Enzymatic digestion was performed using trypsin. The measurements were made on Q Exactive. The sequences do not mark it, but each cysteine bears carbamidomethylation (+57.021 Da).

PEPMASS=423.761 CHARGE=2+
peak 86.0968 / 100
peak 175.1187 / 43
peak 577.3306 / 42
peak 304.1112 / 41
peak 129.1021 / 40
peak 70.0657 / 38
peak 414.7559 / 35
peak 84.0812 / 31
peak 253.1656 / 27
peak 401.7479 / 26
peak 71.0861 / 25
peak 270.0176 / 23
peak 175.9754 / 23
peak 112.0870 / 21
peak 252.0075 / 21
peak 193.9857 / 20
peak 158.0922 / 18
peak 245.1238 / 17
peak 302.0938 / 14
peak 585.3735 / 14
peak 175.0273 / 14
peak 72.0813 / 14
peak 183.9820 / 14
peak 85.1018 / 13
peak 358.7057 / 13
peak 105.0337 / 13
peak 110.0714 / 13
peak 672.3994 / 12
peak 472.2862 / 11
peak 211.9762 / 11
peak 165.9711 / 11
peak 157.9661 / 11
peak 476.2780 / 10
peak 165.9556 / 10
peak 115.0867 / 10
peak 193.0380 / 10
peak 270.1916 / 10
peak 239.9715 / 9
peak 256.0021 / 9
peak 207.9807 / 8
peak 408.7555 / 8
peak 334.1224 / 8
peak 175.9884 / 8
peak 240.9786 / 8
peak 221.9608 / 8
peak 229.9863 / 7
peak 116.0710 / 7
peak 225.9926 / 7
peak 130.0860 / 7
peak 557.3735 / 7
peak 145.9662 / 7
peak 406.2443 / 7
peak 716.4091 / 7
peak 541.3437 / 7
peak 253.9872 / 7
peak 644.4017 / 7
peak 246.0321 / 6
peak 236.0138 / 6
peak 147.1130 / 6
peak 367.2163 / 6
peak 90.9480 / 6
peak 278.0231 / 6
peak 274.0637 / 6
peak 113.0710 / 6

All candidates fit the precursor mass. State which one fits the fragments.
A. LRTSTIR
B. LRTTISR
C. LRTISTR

Answer: B, LRTTISR. b and y ions matched to peaks: 6 for A, 8 for B and 6 for C.

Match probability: 0.99
Fragment annotation: immonium L/I at 86.0968; immonium R-NH3 at 112.0870; y1-NH3 at 158.0922; y1 at 175.1187; y2-NH3 at 245.1238; b2-NH3 at 253.1656; b2 at 270.1916; y6-NH3^2+ at 358.7057; y6^2+ at 367.2163; precursor-H2O^2+ at 414.7559; b4 at 472.2862; y4 at 476.2780; a5 at 557.3735; y5 at 577.3306; b5 at 585.3735; b6 at 672.3994; y6-NH3 at 716.4091